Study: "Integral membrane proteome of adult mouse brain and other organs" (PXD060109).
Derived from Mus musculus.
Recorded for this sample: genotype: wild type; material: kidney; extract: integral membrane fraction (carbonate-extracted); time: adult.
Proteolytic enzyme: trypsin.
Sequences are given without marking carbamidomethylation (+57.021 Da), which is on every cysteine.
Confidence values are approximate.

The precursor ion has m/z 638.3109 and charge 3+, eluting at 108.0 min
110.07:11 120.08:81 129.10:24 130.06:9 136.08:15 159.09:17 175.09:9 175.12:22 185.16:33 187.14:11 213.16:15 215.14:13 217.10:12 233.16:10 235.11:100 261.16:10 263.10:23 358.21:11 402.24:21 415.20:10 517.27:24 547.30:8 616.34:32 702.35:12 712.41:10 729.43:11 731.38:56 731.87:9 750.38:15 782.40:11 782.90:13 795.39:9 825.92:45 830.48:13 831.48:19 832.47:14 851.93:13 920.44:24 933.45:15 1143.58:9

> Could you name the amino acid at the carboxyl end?
Arginine, R.

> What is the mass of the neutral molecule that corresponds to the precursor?
The neutral mass is 1911.911 Da, from (m/z − 1.00728) × 3.

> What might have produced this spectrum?
DFSTYRPLSDPSVWSR (prob. 99%)

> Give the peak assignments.
immonium F (120.08), immonium Y (136.08), immonium W (159.09), y1 (175.12), a2 (235.11), b2 (263.10), y7-NH3^2 (415.20), y4 (547.30), y6 (731.38), y12^2 (731.87), y13^2 (782.40), y13^2+i (782.90), y14^2 (825.92), y8 (933.45), y10 (1143.58)
Probably co-isolated: FDEDEKGFITIVDVQR, 3+, precursor 637.66. Ions: y3 (402.24), y4 (517.27), y5 (616.34), y6 (729.43)